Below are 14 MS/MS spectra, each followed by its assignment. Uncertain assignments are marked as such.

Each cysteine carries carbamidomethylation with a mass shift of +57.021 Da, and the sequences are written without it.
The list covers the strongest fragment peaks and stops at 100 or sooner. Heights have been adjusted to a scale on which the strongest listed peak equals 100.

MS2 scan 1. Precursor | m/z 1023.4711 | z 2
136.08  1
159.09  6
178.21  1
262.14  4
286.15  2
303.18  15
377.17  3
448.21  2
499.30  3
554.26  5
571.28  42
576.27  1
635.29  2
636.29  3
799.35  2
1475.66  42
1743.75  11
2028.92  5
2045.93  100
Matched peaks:
precursor 2045.93
b5 571.28
y11 1475.66
y2 303.18
b14 1743.75
imm. W 159.09
b5-NH3 554.26
b2 286.15
imm. Y 136.08
Ranking:
  REGIDPSPYYWYTDQR (60%)

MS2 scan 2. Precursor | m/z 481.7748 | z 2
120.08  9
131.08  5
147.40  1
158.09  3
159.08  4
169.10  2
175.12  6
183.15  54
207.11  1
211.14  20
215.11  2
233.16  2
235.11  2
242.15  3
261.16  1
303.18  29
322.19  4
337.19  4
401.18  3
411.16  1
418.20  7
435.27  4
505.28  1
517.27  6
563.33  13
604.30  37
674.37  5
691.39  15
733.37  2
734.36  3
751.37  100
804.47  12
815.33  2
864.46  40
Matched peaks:
y5 691.39
y4 563.33
y6 804.47
imm. F 120.08
y1 175.12
y5-NH3 674.37
a2 131.08
b2 159.08
y3 435.27
y2 322.19
y1-NH3 158.09
Ranking:
  SALQQLFR (99%)
Molecular formula: C43H71N13O12 | Theoretical neutral mass: 961.5345 Da | Explained intensity: 20% | Cleavages seen: 6 of 7

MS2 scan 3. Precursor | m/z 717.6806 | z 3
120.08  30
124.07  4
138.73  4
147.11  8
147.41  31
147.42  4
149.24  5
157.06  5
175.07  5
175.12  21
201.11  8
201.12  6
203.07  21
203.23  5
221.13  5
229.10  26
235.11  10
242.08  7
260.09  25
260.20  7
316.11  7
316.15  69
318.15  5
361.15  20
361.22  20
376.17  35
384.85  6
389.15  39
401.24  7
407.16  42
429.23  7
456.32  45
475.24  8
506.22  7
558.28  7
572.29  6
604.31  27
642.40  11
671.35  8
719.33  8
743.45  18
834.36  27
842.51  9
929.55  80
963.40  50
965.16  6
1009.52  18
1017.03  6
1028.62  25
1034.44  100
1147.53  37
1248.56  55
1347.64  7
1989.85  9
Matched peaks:
y9 1034.44
b3 316.15
y11 1248.56
y8 963.40
y10 1147.53
int PMF 376.17
imm. F 120.08
y5 604.31
y7 834.36
int PM 229.10
y1 175.12
b2 203.07
y3 361.22
int PMFV 475.24
y6 719.33
int PM-CO 201.11
y12 1347.64
a4 401.24
int AED 316.11
b4 429.23
int VT 201.12
a2 175.07
Ranking:
  SDLIPMFVTLAEDDQDSVR (99%)
Molecular formula: C92H147N23O34S | Theoretical neutral mass: 2150.0201 Da | Explained intensity: 54% | Cleavages seen: 13 of 18

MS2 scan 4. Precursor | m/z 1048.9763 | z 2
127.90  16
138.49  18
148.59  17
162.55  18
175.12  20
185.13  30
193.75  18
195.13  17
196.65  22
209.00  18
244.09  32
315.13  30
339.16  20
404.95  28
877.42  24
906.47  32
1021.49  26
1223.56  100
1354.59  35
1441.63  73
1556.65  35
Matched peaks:
y10 1223.56
y12 1441.63
y13 1556.65
y11 1354.59
int DQ 244.09
y7 906.47
b2 185.13
y8 1021.49
y1 175.12
Ranking:
  LADQLDSMSDDEDFLNIR (90%)
Molecular formula: C87H137N23O35S | Theoretical neutral mass: 2095.9368 Da | Explained intensity: 61% | Cleavages seen: 8 of 17

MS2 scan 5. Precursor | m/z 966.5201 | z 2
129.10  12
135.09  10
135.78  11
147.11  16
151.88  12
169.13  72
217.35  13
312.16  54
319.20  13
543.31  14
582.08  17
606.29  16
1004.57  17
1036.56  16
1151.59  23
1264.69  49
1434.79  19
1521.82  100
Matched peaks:
y14 1521.82
b3 312.16
y11 1264.69
y10 1151.59
y13 1434.79
y9 1036.56
y1 147.11
y3 319.20
y1-H2O 129.10
Ranking:
  VDPVSGLIDYEQLAITAK (90%)
Molecular formula: C87H142N20O29 | Theoretical neutral mass: 1931.0252 Da | Explained intensity: 62% | Cleavages seen: 8 of 17

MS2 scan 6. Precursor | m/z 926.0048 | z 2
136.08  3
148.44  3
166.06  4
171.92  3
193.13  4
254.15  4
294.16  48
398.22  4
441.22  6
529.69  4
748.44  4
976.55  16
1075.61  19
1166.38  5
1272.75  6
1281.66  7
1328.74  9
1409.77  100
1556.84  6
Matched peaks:
y9 1075.61
y8 976.55
y12 1328.74
y6 748.44
imm. Y 136.08
Ranking:
  YVPYGPVVEVLPYLSR (90%)
Molecular formula: C90H135N19O23 | Theoretical neutral mass: 1849.9978 Da | Explained intensity: 20% | Cleavages seen: 4 of 15

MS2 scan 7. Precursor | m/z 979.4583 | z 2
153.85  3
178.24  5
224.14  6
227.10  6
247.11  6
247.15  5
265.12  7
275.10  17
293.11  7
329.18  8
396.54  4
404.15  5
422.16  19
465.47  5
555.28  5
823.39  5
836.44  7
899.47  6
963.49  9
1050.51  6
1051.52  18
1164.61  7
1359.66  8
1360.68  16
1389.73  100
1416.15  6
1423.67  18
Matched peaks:
b3 422.16
y13 1423.67
b2-H2O 275.10
y13-CH4SO 1359.66
b2 293.11
a2 265.12
y10 1050.51
Ranking:
  EYEIPEFSPSDSVAM[+15.9949]LK (90%)
Molecular formula: C87H132N18O31S | Theoretical neutral mass: 1956.9027 Da | Explained intensity: 26% | Cleavages seen: 4 of 16

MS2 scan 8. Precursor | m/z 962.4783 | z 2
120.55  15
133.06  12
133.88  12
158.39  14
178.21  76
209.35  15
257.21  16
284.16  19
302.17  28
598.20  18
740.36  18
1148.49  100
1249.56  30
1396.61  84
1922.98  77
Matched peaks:
y11 1148.49
y13 1396.61
y12 1249.56
b3 302.17
b3-H2O 284.16
Ranking:
  ITSILFTPDGENMVSSGR (60%)

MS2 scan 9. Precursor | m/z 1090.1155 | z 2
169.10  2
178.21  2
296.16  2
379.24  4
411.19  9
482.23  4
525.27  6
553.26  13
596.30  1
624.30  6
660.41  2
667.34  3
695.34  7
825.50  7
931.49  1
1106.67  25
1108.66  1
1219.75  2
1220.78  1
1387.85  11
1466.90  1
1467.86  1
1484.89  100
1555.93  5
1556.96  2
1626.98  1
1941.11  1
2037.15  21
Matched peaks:
y15 1484.89
y11 1106.67
y21 2037.15
b6 553.26
y14 1387.85
int PPTD 411.19
b8 695.34
y8 825.50
a6 525.27
b7 624.30
y16 1555.93
int PPTDA 482.23
int PPAL 379.24
a8 667.34
int PPT 296.16
int AP 169.10
y12 1219.75
y17 1626.98
a7 596.30
y15-NH3 1467.86
Ranking:
  AAPPTDAAPPALPALPALQLGAR (90%)
Molecular formula: C99H163N27O28 | Theoretical neutral mass: 2178.2161 Da | Explained intensity: 95% | Cleavages seen: 8 of 22

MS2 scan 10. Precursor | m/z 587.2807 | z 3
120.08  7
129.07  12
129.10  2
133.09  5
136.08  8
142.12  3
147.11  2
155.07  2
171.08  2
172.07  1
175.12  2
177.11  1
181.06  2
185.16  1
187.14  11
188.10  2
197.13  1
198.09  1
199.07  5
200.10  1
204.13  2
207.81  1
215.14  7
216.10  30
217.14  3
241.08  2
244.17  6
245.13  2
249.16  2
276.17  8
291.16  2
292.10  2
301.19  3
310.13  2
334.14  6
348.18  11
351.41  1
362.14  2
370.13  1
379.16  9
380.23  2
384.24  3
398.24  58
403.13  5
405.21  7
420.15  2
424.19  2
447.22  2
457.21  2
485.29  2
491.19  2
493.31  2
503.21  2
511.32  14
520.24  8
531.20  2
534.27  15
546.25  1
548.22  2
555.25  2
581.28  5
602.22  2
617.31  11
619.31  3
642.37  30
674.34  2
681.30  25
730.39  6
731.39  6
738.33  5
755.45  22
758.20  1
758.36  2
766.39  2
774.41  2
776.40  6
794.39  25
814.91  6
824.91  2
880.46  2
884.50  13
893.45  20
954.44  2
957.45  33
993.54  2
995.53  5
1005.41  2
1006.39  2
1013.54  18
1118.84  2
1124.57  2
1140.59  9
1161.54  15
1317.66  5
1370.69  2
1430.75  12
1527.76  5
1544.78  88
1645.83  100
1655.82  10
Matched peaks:
y4 398.24
y6 642.37
y7 755.45
y9 1013.54
y5 511.32
y8 884.50
b2 129.07
y2 244.17
y9-H2O 995.53
precursor-H2O+++ 581.28
y3 301.19
b10 1005.41
y10-NH3 1124.57
b7-CH4SO 555.25
y1 147.11
y4-H2O 380.23
int GSM[+15.9949] 292.10
b6 548.22
y1-H2O 129.10
Ranking:
  GAQGSM[+15.9949]AQEEIMLPGPK (99%)
Molecular formula: C73H122N20O26S2 | Theoretical neutral mass: 1758.8281 Da | Explained intensity: 25% | Cleavages seen: 11 of 16

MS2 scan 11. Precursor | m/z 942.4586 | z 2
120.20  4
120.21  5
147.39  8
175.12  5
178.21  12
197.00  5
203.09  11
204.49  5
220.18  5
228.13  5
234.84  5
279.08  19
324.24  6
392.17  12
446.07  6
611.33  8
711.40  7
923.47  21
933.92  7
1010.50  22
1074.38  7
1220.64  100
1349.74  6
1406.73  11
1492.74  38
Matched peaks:
y11 1220.64
y15 1492.74
y9 1010.50
y8 923.47
b2 279.08
b3 392.17
y6 711.40
int QV 228.13
y1 175.12
Ranking:
  M[+15.9949]MISGGAPLSPDTHAQVR (55%)
  MM[+15.9949]ISGGAPLSPDTHAQVR (30%)

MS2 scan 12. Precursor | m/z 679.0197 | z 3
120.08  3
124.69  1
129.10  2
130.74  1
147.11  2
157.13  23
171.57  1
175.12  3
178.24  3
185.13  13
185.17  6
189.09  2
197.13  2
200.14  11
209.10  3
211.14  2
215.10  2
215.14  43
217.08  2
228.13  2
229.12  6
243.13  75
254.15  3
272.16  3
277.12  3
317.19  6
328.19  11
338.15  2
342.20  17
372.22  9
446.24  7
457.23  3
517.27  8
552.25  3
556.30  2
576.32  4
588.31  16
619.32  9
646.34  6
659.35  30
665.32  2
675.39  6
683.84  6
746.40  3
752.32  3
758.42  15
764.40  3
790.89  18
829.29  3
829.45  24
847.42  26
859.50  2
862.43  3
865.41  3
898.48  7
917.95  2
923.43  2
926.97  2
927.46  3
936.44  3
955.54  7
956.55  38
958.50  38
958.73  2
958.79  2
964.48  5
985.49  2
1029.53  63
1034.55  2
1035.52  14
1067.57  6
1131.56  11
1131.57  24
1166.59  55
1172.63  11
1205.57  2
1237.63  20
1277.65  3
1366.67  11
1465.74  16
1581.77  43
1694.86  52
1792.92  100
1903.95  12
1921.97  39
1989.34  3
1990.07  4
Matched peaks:
y18 1792.92
b2 243.13
y11 1029.53
y12 1166.59
a2 215.14
y19 1921.97
y10 958.50
y7 659.35
y17++ 847.42
y9 829.45
y13 1237.63
y16++ 790.89
b3 342.20
y15 1465.74
y6 588.31
y8 758.42
y19-H2O 1903.95
y14 1366.67
int VID 328.19
y13++ 619.32
y5 517.27
y4 446.24
y3 317.19
int EV 229.12
y14++ 683.84
int AH 209.10
int EVID 457.23
b12 1277.65
y1 175.12
int EAH 338.15
int DV 215.10
Ranking:
  IEVIDVEAHAEAVAAAEAAR (99%)
Molecular formula: C87H143N25O31 | Theoretical neutral mass: 2034.0382 Da | Explained intensity: 64% | Cleavages seen: 18 of 19

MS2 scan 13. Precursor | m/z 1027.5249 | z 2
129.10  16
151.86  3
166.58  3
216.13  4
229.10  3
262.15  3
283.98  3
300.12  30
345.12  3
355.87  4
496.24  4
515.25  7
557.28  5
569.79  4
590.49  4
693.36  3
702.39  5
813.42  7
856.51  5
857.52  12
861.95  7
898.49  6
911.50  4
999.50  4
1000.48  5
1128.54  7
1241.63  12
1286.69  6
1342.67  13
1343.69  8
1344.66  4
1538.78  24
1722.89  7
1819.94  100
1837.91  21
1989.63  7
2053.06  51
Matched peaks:
int PSD 300.12
y13 1538.78
y16 1837.91
y1-H2O 129.10
y11 1342.67
y10 1241.63
b5 515.25
y9 1128.54
y4 557.28
y8 999.50
int PSDPV 496.24
b2 216.13
b7-H2O 693.36
Ranking:
  SKPSDPVTLESVQQHWSK at M+1 (90%)
Molecular formula: C90H141N25O30 | Theoretical neutral mass: 2052.0276 Da | Explained intensity: 36% | Cleavages seen: 7 of 17

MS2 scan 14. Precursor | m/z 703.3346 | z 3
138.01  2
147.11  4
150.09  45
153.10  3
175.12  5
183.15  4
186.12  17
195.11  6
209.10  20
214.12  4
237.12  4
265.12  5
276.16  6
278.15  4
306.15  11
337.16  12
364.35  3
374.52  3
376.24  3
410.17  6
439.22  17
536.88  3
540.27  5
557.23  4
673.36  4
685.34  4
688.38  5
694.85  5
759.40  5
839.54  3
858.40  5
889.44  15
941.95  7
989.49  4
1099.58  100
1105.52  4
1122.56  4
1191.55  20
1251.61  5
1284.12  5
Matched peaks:
b2 209.10
b3 337.16
y18-NH3++ 941.95
b8 858.40
y8 759.40
y7 688.38
y11 1122.56
y13-H2O++ 685.34
y11-NH3 1105.52
Ranking:
  AHQPADTHQDTFAGSAANRI (90%)
Molecular formula: C88H134N30O31 | Theoretical neutral mass: 2106.9831 Da | Explained intensity: 17% | Cleavages seen: 6 of 19

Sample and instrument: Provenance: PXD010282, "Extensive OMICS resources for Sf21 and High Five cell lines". Species listed for the study: Spodoptera frugiperda and Trichoplusia ni. For digestion, trypsin was used. Charge deconvolution was applied to those fragments whose charge was readable.